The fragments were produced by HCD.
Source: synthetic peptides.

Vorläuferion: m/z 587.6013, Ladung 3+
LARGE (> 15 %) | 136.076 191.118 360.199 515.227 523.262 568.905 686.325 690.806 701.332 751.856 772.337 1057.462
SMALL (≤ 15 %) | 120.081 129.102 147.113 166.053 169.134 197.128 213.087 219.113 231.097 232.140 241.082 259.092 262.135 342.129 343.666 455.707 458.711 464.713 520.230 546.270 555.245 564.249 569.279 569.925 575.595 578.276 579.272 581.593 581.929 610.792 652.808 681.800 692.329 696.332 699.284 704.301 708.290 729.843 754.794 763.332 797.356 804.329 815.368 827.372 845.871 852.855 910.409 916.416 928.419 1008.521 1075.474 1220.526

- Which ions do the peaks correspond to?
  {"232.140": "y_2+", "360.199": "y_3+", "523.262": "y_4+", "262.135": "y_4++", "686.325": "y_5+", "343.666": "y_5++", "815.368": "y_6+", "916.416": "y_7+", "458.711": "y_7++", "652.808": "y_10++", "701.332": "y_11++", "751.856": "y_12++", "259.092": "b_2+", "1075.474": "b_9+", "797.356": "y_6-H2O+", "515.227": "y_8-H2O++", "692.329": "y_11-H2O++", "241.082": "b_2-H2O+", "342.129": "b_3-H2O+", "696.332": "b_6-H2O+", "827.372": "b_7-H2O+", "928.419": "b_8-H2O+", "464.713": "b_8-H2O++", "1057.462": "b_9-H2O+", "1220.526": "b_10-H2O+", "231.097": "a_2+", "581.593": "prec-H2O+++", "581.929": "prec-NH3+++", "136.076": "imm(Y)"}

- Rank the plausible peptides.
  1) EETPRTMTEYYQGR: 99%

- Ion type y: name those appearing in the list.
  y2, y3, y4, y5, y6, y7, y10, y11 and y12.

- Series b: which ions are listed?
  b2 and b9.

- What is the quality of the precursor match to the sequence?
  The calculated m/z comes out at 587.6018, for an error of -0.8 ppm.